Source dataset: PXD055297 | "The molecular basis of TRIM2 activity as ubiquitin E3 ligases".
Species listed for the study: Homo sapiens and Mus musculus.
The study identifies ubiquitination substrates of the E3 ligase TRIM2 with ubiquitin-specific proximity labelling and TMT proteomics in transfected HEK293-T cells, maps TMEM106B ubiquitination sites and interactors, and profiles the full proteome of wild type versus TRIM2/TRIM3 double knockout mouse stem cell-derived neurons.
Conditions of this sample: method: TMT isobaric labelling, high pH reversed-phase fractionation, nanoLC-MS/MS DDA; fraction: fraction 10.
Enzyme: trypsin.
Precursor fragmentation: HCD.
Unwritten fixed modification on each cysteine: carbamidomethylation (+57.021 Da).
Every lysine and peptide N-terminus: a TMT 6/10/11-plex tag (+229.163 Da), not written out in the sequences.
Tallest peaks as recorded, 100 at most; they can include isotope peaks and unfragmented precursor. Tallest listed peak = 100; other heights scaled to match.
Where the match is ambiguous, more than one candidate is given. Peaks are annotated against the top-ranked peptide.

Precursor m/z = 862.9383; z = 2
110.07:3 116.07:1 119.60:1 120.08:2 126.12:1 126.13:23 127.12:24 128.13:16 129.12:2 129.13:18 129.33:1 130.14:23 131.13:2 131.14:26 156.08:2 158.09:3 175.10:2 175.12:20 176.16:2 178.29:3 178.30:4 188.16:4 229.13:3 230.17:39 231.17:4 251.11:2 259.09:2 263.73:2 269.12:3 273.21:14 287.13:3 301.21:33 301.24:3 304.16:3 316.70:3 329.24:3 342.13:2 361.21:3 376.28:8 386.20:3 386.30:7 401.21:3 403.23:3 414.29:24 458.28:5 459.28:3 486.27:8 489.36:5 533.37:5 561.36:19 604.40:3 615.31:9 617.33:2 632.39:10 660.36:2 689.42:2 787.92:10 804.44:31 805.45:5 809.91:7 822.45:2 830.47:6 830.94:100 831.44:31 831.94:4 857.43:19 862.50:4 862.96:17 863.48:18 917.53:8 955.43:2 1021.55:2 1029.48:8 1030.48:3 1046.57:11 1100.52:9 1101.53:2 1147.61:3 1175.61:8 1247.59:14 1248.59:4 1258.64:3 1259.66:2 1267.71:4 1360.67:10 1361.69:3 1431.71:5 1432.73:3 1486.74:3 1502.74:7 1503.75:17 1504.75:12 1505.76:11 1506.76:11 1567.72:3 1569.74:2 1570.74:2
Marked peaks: [(175.12, "y1 +R"), (304.16, "y2 +E"), (403.23, "y3 +V"), (301.21, "b1 +A"), (414.29, "b2 +L"), (561.36, "b3 +F"), (632.39, "b4 +A"), (689.42, "b5 +G"), (804.44, "b6 +D"), (917.53, "b7 +I"), (1046.57, "b8 +E"), (1175.61, "b9 +E"), (158.09, "y1-NH3"), (287.13, "y2-NH3"), (386.20, "y3-NH3"), (486.27, "y4-CH4SO"), (615.31, "y5-CH4SO"), (857.43, "y7-CH4SO"), (1029.48, "y9-CH4SO"), (1100.52, "y10-CH4SO"), (1247.59, "y11-CH4SO"), (1360.67, "y12-CH4SO"), (273.21, "a1"), (386.30, "a2"), (533.37, "a3"), (604.40, "a4"), (830.94, "precursor-CH4SO++"), (120.08, "imm(F)"), (230.17, "cleaved tag"), (126.12, "reporter ion"), (126.13, "reporter ion"), (127.12, "reporter ion"), (128.13, "reporter ion"), (129.13, "reporter ion"), (130.14, "reporter ion"), (131.14, "reporter ion"), (231.17, "cleaved tag iso1"), (805.45, "b6 iso1"), (831.44, "precursor-CH4SO++ iso1"), (831.94, "precursor-CH4SO++ iso2"), (1030.48, "y9-CH4SO iso1"), (1101.53, "y10-CH4SO iso1"), (1248.59, "y11-CH4SO iso1"), (1361.69, "y12-CH4SO iso1")]
ID: ALFAGDIEEM[Oxidation]VER
Probability: 99%
Calculated monoisotopic mass: 1723.8654 Da
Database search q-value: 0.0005
Protein match: Zinc phosphodiesterase ELAC protein 2 (Elac2, Q80Y81)
Protein positions: 765-777
Species: Mus musculus
Neutral mass: 1723.862 Da
Order not shown by the fragments: none